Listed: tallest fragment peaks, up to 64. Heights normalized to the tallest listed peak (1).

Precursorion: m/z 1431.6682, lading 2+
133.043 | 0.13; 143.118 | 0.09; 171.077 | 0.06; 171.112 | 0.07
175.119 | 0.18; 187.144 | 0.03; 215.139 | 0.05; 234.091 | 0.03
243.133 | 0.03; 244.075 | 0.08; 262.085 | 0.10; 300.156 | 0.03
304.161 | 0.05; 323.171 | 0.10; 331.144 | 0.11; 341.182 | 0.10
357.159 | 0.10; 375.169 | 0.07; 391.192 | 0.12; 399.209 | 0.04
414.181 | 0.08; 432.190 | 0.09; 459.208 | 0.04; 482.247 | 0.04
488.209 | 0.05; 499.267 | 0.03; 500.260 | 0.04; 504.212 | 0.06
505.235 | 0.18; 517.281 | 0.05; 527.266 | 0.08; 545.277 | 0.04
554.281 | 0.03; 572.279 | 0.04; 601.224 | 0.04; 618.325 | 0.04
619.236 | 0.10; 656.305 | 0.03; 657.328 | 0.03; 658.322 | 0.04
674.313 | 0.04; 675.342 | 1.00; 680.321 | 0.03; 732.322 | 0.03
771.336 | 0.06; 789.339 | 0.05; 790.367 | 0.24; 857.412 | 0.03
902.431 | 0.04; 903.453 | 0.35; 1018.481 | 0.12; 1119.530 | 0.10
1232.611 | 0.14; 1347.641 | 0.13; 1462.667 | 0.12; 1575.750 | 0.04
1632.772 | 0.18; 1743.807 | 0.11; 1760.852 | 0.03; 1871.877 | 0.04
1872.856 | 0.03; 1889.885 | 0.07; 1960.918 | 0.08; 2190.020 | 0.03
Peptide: GIC[Carbamidomethyl]TLEDLAEQGIDDLTDIDGLNSER (prob. 0.99)
Modified residues: carbamidomethylation on C3
Elemental formula: C117H192N32O49S
Calculated monoisotopic mass: 2861.3237 Da
Precursor mass error: -0.6 ppm
Intensity explained: 87%
Backbone bonds with an ion: 24 of 25
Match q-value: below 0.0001
Protein: Transcription termination/antitermination protein NusA (nusA, B4F2B8)
Residues: 459-484
Residues whose order the peaks leave open: G1-I2
Peak identities:
- imm C(cam), 133.043
- a(2), 143.118
- b(2), 171.112
- y(1), 175.119
- internal TL-CO, 187.144
- internal TL, 215.139
- internal C[Carbamidomethyl]T-CO, 234.091
- internal LE, 243.133
- internal C[Carbamidomethyl]T-H2O, 244.075
- internal C[Carbamidomethyl]T, 262.085
- internal DLA, 300.156
- y(2), 304.161
- b(3), 331.144
- internal IC[Carbamidomethyl]T-H2O, 357.159
- internal IC[Carbamidomethyl]T, 375.169
- y(3), 391.192
- b(4)-H2O, 414.181
- b(4), 432.190
- internal TLED, 459.208
- y(4)-NH3, 488.209
- internal C[Carbamidomethyl]TLE, 504.212
- y(4), 505.235
- a(5), 517.281
- b(5)-H2O, 527.266
- b(5), 545.277
- y(5), 618.325
- b(6)-H2O, 656.305
- y(6)-H2O, 657.328
- y(6)-NH3, 658.322
- b(6), 674.313
- y(6), 675.342
- b(7)-H2O, 771.336
- b(7), 789.339
- y(7), 790.367
- b(8), 902.431
- y(8), 903.453
- y(9), 1018.481
- y(10), 1119.530
- y(11), 1232.611
- y(12), 1347.641
- y(13), 1462.667
- y(14), 1575.750
- y(15), 1632.772
- b(16), 1743.807
- y(16), 1760.852
- y(17)-H2O, 1871.877
- y(17)-NH3, 1872.856
- y(17), 1889.885
- y(18), 1960.918

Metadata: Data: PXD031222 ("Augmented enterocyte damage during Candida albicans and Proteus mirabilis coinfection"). The study covers Candida albicans and Proteus mirabilis HI4320. Recorded for this sample: strain: HI4320; medium: KBM cell culture medium; treatment: none (unconditioned medium); time: 5 h. The proteins underwent trypsin digestion. Note that the instrument was Q Exactive HF.